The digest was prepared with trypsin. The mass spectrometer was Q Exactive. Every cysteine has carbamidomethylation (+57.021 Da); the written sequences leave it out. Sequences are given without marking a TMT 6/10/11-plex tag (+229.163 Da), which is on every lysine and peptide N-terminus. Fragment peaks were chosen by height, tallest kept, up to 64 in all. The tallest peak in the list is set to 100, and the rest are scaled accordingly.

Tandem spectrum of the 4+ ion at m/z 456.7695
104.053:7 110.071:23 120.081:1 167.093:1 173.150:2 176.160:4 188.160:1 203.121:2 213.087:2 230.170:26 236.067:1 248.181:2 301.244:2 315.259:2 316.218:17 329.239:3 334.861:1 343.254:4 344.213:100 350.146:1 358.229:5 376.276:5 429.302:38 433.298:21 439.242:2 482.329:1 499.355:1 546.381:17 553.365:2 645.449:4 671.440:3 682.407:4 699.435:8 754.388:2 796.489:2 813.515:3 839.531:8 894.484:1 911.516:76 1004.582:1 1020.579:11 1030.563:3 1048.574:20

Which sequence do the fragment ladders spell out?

The precursor appears at m/z 456.7695 with charge 4+; its neutral mass is 1823.049 Da.

y-ion series, C-terminus onward, starting at 19.018 (water plus a proton):
y1 376.276: +357.258 = K(+229.16)
y2 433.298: +57.022 = G
y3 546.381: +113.083 = L/I
y4 645.449: +99.068 = V
The gap from the last y ion to the whole peptide (MH+) is 1178.61, which corresponds to a stretch that the mass alone does not identify

From a start of one proton (1.007), the b ions read from the N-terminal end:
b1 343.254: +342.247 = L/I with the terminal +229.16
b2 499.355: +156.101 = R
b4 699.435: +200.080 = a gap that fits A + E (order open)
b5 796.489: +97.054 = P
b6 911.516: +115.027 = D
b7 1048.574: +137.058 = H

From b 1048.574, y 645.449 and the neutral mass: 131.04 = M

These steps get as far as LR<200.080>PDHMVLGK, leaving the gaps open. L stands for leucine or isoleucine, which have the same mass.

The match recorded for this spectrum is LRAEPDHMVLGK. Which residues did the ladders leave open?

200.080: AE, 200.080 by calculation
Calculated mass 1823.049 Da; observed 1823.049 Da.

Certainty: secure
Annotation: 376.28: y1 | 433.30: y2 | 546.38: y3 | 645.45: y4 | 343.25: b1 | 499.36: b2 | 699.44: b4 | 796.49: b5 | 911.52: b6 | 1048.57: b7 | 482.33: b2-NH3 | 553.37: b3-NH3 | 682.41: b4-NH3 | 894.48: b6-NH3 | 1030.56: b7-H2O | 315.26: a1 | 671.44: a4 | 1020.58: a7 | 213.09: int PD | 350.15: int PDH | 104.05: imm. M | 110.07: imm. H | 230.17: cleaved tag